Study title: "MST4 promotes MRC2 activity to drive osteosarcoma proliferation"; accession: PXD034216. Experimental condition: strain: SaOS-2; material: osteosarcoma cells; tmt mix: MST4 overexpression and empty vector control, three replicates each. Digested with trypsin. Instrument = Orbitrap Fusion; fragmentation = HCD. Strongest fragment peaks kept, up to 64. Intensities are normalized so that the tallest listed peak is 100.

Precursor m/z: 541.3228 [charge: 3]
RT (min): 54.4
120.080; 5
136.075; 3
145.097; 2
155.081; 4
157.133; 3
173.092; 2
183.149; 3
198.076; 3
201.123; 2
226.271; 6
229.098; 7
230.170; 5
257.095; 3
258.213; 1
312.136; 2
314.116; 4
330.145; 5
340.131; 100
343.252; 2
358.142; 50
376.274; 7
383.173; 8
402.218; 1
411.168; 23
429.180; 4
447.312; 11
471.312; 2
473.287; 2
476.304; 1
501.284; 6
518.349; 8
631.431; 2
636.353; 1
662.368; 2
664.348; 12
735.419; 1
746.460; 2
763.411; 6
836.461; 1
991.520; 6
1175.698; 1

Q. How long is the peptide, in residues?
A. 11 amino acid residues.

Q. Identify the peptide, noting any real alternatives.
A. [TMT6plex]-DGVYVLDLAAK[TMT6plex] (firm, 99%)

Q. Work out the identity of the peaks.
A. 376.274 = y(1); 447.312 = y(2); 518.349 = y(3); 631.431 = y(4); 746.460 = y(5); 402.218 = b(2); 501.284 = b(3); 664.348 = b(4); 763.411 = b(5); 991.520 = b(7); 473.287 = a(3); 636.353 = a(4); 735.419 = a(5); 136.075 = imm Y; 230.170 = intact tag